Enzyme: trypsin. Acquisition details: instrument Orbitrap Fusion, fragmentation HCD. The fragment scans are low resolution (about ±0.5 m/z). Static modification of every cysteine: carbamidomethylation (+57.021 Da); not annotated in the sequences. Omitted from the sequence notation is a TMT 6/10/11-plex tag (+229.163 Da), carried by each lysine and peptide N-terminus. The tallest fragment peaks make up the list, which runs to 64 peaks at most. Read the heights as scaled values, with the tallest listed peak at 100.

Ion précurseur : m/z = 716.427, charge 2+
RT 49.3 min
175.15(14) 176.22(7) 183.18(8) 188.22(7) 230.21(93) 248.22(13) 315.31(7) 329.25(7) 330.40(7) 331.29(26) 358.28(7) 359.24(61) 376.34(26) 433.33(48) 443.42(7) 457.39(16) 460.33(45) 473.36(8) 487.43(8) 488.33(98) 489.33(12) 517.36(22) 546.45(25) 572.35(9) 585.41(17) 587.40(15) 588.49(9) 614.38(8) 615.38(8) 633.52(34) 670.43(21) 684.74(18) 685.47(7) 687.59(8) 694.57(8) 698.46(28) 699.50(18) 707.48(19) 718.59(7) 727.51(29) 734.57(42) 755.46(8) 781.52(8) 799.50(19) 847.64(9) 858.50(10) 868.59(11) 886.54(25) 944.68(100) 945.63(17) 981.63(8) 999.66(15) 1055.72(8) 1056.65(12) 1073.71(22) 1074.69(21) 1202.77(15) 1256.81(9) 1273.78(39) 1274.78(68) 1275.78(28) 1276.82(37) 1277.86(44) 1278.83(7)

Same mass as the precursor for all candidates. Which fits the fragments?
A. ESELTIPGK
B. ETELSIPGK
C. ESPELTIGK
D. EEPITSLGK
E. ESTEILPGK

(D)
A count of matched b and y ions gives 6 for A, 7 for B, 8 for C, 16 for D and 7 for E.

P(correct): 99%
Marked peaks: 376.34 [y1]; 433.33 [y2]; 546.45 [y3]; 633.52 [y4]; 734.57 [y5]; 847.64 [y6]; 944.68 [y7]; 1073.71 [y8]; 359.24 [b1]; 488.33 [b2]; 585.41 [b3]; 698.46 [b4]; 799.50 [b5]; 886.54 [b6]; 999.66 [b7]; 1056.65 [b8]; 358.28 [y1-H2O]; 615.38 [y4-H2O]; 1055.72 [y8-H2O]; 781.52 [b5-H2O]; 868.59 [b6-H2O]; 981.63 [b7-H2O]; 331.29 [a1]; 460.33 [a2]; 670.43 [a4]; 858.50 [a6]; 707.48 [precursor-H2O(2+)]; 489.33 [b2 13C]; 945.63 [y7 13C]